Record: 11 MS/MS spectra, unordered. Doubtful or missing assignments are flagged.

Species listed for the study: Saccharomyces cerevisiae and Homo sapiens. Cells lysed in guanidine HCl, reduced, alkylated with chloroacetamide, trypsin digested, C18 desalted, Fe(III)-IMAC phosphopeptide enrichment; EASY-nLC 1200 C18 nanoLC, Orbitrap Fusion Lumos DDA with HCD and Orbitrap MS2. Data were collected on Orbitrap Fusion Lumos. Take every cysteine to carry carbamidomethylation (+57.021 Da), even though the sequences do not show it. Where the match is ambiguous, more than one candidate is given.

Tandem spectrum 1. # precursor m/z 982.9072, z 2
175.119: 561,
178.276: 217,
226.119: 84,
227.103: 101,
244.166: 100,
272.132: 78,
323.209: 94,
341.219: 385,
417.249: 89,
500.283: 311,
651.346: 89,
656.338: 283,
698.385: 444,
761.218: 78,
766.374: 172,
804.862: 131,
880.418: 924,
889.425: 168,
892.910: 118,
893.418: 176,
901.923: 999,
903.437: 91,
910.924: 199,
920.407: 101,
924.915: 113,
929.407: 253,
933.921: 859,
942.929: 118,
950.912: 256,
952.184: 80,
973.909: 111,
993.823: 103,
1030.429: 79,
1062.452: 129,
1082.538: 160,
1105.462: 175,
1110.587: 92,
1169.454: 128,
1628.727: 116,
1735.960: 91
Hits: not identified

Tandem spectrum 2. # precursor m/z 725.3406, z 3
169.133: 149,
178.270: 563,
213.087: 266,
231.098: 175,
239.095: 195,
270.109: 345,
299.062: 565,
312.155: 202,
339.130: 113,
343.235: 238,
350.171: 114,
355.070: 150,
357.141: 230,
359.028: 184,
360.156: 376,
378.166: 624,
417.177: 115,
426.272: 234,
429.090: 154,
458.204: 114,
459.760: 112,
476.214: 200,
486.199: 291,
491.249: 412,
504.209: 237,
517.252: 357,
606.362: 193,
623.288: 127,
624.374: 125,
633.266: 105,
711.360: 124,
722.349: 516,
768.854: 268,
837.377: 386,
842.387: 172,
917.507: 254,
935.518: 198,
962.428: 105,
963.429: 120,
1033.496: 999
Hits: {"(+42.01)-STFIFPGDSFPVDPTT(+79.97)PVK": "95%"}
Mods: acetylation on the N-terminus and phosphorylation on T16; Precursor error: -1.0 ppm
Annotation:
mz,ion
343.24,y3
722.35,y6
837.38,y7
1033.50,y9
517.25,y9^2+
768.85,y14^2+
842.39,y15^2+
231.10,b2
378.17,b3
491.25,b4
426.27,y4-98
624.37,y6-98
935.52,y9-98
213.09,b2-18
360.16,b3-18
350.17,a3
270.11,internal PGD
312.16,internal PVD
357.14,internal PGDS
417.18,internal FPGD
504.21,internal PGDSF

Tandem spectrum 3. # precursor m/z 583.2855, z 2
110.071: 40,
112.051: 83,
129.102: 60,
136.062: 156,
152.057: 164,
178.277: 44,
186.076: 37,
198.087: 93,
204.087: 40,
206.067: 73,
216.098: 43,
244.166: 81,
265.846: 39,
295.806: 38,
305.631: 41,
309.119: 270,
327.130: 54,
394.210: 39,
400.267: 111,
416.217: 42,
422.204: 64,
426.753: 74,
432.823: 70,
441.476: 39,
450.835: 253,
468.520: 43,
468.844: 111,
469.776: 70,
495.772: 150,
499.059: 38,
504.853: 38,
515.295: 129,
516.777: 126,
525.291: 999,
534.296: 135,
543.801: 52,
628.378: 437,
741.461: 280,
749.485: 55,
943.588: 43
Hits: {"(+42.01)-SS(+79.97)QIIDRPK": "80%", "(+42.01)-S(+79.97)SQIIDRPK": "15%"}
The site of the modification is ambiguous.
Annotation (best match):
mz,ion
244.17,y2
400.27,y3
515.30,y4
628.38,y5
741.46,y6
129.10,y1-18
426.75,y7-17^2+
469.78,y8-98^2+
327.13,b3-98
534.30,precursor-98^2+

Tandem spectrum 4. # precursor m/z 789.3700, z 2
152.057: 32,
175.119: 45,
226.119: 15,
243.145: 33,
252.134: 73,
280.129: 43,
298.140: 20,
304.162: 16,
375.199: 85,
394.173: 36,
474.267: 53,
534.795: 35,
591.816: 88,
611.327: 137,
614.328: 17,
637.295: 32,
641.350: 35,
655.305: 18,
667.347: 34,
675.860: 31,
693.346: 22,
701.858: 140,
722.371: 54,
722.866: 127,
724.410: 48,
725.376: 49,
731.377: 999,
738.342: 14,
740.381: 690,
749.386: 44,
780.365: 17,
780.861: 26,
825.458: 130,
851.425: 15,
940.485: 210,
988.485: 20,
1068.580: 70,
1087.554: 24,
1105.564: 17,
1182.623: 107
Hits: {"(+42.01)-SS(+79.97)VNKDTIHVAER": "80%", "(+42.01)-S(+79.97)SVNKDTIHVAER": "15%"}
The site of the modification is ambiguous.
Annotation (best match):
mz,ion
175.12,y1
304.16,y2
375.20,y3
474.27,y4
611.33,y5
724.41,y6
825.46,y7
940.49,y8
1068.58,y9
534.80,y9^2+
1182.62,y10
591.82,y10^2+
641.35,y11^2+
675.86,y12-98^2+
298.14,b3-98
655.31,b6-98
1105.56,b10-98
740.38,precursor-98^2+
780.37,precursor-18^2+
780.86,precursor-17^2+
243.15,internal NK

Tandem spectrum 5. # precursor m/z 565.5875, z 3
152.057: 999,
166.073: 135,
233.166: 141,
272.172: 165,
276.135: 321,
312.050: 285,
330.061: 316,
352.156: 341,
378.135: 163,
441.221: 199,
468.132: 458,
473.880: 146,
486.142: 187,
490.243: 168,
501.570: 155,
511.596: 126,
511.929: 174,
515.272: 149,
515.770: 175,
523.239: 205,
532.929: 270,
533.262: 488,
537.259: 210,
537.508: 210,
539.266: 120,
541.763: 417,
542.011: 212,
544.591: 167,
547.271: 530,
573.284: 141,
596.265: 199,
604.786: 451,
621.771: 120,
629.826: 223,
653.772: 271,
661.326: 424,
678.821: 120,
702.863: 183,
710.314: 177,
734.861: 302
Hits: unassigned

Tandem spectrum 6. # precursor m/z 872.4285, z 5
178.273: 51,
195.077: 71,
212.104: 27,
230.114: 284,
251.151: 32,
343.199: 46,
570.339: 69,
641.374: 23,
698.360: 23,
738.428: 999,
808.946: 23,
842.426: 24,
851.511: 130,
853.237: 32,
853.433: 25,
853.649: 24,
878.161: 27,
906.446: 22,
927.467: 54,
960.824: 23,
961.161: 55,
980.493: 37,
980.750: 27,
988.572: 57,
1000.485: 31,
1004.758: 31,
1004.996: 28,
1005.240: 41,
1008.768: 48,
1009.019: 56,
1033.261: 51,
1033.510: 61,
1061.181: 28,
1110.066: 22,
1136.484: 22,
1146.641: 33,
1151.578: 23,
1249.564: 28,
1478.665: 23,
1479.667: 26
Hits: none found

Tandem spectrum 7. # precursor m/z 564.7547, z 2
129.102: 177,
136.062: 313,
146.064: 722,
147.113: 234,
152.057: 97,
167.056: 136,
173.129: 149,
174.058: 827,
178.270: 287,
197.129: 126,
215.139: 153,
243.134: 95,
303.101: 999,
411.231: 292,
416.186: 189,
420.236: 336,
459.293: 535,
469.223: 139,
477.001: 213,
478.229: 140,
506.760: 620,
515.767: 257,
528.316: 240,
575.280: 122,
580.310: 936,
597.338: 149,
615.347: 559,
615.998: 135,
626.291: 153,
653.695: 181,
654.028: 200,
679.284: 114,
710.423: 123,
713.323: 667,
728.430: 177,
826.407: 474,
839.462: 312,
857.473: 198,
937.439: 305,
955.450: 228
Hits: {"(+42.01)-MELSS(+79.97)PSKK": "95%"}
Mods: acetylation on the N-terminus and phosphorylation on S5; Precursor error: +1.3 ppm
Annotation:
mz,ion
147.11,y1
459.29,y4
626.29,y5
713.32,y6
826.41,y7
955.45,y8
478.23,y8^2+
174.06,b1
303.10,b2
416.19,b3
129.10,y1-18
528.32,y5-98
615.35,y6-98
728.43,y7-98
857.47,y8-98
937.44,y8-18
469.22,y8-18^2+
146.06,a1
515.77,precursor-98^2+
215.14,internal EL-28
243.13,internal EL

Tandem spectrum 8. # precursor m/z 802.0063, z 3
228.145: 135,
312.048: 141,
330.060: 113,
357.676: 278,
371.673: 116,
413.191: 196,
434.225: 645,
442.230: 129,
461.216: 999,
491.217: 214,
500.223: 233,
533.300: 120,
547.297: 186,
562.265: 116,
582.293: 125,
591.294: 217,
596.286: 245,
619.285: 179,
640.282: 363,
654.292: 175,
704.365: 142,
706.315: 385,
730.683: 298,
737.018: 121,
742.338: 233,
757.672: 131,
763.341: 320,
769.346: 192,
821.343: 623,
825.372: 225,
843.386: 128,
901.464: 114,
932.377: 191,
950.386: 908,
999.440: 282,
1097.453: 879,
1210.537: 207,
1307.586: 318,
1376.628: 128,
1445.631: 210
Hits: {"RAS(+79.97)HPLTSS(+79.97)PLFEDSGTPCGK": "55%", "RAS(+79.97)HPLTS(+79.97)SPLFEDSGTPCGK": "20%", "RAS(+79.97)HPLT(+79.97)SSPLFEDSGTPCGK": "20%"}
The site of the modification is ambiguous.
Annotation (best match):
mz,ion
461.22,y4
562.27,y5
619.29,y6
706.32,y7
821.34,y8
950.39,y9
1210.54,y11
228.15,b2
742.34,b6
371.67,b6^2+
843.39,b7
932.38,y9-18
434.23,b4-98
825.37,b7-18
413.19,b7-18^2+
999.44,b9-98
500.22,b9-98^2+
769.35,precursor-98^3+

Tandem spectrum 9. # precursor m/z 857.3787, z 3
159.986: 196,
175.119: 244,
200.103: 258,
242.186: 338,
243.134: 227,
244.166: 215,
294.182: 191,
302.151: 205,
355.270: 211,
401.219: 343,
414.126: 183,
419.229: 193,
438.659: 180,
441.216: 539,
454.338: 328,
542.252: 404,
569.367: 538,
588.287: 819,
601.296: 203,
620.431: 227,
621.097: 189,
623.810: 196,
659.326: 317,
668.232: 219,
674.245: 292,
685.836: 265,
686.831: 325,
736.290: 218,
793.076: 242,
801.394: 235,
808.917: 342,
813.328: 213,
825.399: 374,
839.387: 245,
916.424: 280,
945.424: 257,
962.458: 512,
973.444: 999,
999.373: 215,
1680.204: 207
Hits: no confident match

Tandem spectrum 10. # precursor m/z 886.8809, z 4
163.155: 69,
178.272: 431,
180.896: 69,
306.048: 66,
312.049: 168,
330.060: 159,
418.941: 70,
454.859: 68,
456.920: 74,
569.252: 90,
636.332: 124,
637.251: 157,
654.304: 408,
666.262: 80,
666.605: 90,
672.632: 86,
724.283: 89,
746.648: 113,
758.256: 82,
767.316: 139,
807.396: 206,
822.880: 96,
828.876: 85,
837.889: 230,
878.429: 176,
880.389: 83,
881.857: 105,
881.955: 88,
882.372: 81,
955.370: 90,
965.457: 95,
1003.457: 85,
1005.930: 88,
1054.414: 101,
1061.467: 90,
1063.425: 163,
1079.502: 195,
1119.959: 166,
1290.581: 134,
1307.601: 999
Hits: unknown

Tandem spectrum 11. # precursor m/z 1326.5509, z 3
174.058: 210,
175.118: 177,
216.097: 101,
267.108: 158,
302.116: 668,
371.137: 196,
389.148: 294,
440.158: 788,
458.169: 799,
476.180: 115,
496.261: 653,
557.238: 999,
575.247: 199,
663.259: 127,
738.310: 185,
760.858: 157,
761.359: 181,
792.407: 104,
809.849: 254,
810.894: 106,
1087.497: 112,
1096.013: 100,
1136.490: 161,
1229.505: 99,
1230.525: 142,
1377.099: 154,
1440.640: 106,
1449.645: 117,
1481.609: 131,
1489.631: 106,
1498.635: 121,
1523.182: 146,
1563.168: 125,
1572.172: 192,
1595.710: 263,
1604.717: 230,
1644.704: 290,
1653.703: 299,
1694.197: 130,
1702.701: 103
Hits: unknown